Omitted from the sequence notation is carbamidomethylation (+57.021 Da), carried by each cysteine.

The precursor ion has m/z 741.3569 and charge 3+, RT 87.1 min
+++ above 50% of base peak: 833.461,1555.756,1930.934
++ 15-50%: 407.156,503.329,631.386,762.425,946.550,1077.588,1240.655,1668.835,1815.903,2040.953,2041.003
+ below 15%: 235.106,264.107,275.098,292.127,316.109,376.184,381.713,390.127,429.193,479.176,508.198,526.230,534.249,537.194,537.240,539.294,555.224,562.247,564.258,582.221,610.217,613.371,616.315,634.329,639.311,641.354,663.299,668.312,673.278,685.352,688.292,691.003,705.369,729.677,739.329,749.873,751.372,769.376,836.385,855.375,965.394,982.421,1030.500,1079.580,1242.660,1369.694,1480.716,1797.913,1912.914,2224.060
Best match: YQDFLGEEYMIAMQSLRK
Reliability: 99%
Not ruled out: none
Mods: none; Molecular formula: C99H152N24O30S2; Precursor mass error: -2.6 ppm; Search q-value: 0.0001; Stretches of unproven order: Y1-Q2, S15-K18
Fragment annotation: 833.461 y7+ | 1930.934 y16+ | 1555.756 y13+ | 1668.835 y14+ | 946.550 y8+ | 762.425 y6+ | 1815.903 y15+ | 407.156 b3+ | 631.386 y5+ | 1240.655 y10+ | 1077.588 y9+ | 503.329 y4+ | 2041.003 y17-H2O+ | 1912.914 y16-H2O+ | 1369.694 y11+ | 685.352 y11++ | 292.127 b2+ | 479.176 GEEY internal | 429.193 LGEE internal | 769.376 y13-H2O++ | 1480.716 y12-H2O+ | 537.194 b4-NH3+ | 1797.913 y15-H2O+ | 965.394 b8-NH3+ | 390.127 b3-NH3+ | 749.873 y12++ | 539.294 y9++ | 982.421 b8+ | 275.098 b2-NH3+ | 376.184 DFL internal | 613.371 y5-H2O+ | 381.713 y6++ | 537.240 EYMI internal

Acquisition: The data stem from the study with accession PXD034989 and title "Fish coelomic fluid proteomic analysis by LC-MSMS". Proteins were proteolysed with trypsin. Acquisition was done on timsTOF Pro.